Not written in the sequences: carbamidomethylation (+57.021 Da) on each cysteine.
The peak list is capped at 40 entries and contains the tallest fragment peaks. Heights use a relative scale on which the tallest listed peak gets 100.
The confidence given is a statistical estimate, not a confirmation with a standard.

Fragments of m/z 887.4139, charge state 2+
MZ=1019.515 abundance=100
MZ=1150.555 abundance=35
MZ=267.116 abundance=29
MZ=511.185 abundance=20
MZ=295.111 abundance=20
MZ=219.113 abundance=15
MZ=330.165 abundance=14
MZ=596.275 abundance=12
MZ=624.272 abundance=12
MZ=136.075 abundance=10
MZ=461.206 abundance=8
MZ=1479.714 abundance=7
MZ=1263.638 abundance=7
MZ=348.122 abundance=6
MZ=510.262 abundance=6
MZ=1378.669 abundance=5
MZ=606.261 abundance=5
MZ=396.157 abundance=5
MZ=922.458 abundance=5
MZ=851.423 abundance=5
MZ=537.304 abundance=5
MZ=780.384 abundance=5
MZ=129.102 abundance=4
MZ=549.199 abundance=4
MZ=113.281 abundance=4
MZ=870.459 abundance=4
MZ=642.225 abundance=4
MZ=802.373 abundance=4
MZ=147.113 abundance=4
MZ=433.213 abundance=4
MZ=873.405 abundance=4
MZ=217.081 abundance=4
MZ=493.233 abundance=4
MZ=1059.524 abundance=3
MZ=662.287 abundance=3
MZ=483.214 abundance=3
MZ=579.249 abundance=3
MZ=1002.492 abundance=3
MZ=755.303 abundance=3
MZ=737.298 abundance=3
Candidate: YMTDIMPAANETFAAK (prob. 99%)
PTMs: none
Formula: C78H120N18O25S2
Monoisotopic mass: 1772.8113 Da
Share of listed intensity explained: 89%
Bonds covered: 10 of 15
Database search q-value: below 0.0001
Annotated peaks: 1019.515 y10; 1150.555 y11; 267.116 a2; 511.185 b4; 295.111 b2; 219.113 int FA; 330.165 int TDI; 596.275 a5; 624.272 b5; 136.075 imm Y; 461.206 int MTDI; 1479.714 y14; 1263.638 y12; 348.122 int MTD; 510.262 y10 2+; 1378.669 y13; 606.261 b5-H2O; 396.157 b3; 922.458 y9; 851.423 y8; 537.304 y5; 780.384 y7; 129.102 y1-H2O; 147.113 y1; 217.081 int TD; 1002.492 y10-NH3; 755.303 b6; 737.298 b6-H2O

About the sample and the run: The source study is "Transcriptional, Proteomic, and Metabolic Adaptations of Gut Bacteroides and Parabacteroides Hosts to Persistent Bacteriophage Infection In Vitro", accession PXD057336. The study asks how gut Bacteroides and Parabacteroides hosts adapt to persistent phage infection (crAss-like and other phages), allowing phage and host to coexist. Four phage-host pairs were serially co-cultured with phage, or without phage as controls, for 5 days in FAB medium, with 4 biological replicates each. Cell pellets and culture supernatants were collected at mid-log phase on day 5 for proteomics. Cleaved with trypsin. Mass spectrometer: Orbitrap Exploris 480. Fragmentation method: HCD.